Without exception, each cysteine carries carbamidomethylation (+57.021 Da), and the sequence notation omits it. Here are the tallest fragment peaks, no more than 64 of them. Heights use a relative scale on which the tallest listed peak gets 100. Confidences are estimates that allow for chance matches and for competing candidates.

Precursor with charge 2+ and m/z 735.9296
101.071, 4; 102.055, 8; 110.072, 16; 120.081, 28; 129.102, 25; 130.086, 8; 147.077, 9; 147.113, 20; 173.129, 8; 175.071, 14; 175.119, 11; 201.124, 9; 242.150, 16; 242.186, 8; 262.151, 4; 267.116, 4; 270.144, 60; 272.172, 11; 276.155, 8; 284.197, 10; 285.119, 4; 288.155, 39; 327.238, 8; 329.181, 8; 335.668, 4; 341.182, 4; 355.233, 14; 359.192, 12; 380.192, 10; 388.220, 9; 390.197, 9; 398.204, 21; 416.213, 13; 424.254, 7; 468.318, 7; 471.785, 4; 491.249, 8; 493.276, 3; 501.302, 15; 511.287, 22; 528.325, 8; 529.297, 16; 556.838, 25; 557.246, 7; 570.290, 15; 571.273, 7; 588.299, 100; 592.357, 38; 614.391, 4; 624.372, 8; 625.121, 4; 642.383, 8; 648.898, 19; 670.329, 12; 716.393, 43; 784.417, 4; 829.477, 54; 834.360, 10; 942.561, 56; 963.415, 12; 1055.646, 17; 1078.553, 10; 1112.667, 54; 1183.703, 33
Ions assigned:
- y5+, 588.299
- b3-H2O+, 270.144
- y8+, 942.561
- y10+, 1112.667
- y7+, 829.477
- y6+, 716.393
- b3+, 288.155
- y11++, 592.357
- y11+, 1183.703
- y1-H2O+, 129.102
- y10++, 556.838
- b6-H2O+, 511.287
- b5-H2O+, 398.204
- y1+, 147.113
- y12++, 648.898
- y9+, 1055.646
- int(IAG), 242.150
- b6+, 529.297
- y5-H2O+, 570.290
- a6+, 501.302
- b2+, 175.071
- int(IAGL), 355.233
- b5+, 416.213
- b4+, 359.192
- int(GLL), 284.197
- int(SI), 201.124
- y3+, 390.197
- a2+, 147.077
- a5+, 388.220
- y2+, 276.155
- b7-H2O+, 624.372
- int(SIAG), 329.181
- y4+, 491.249
- imm E, 102.055
- y1-NH3+, 130.086
- int(LK), 242.186
- b7+, 642.383
- y9++, 528.325
- int(SI-CO), 173.129
- y5-NH3+, 571.273
- y8++, 471.785
- a7+, 614.391
- b4-H2O+, 341.182
Peptide candidates: {"SSIAGLLLKPTNEK": 0.99}
PTMs: none
Calculated mass: 1469.8453 Da
Matched intensity: 83%
Backbone bonds with an ion: 12 of 13
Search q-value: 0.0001
Source protein: Plectin (Plec, Q9QXS1)
Neutral mass: 1469.845 Da

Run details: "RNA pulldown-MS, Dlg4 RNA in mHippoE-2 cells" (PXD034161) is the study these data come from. The sample derives from Mus musculus. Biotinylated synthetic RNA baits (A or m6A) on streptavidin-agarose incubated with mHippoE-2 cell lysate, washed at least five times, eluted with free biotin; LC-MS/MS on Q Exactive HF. Sample details: strain: mHippoE-2; material: hippocampal cell line lysate; extract: RNA pulldown, streptavidin-agarose, biotin elution. Enzymatic digestion was performed using trypsin. Acquisition instrument: Q Exactive HF.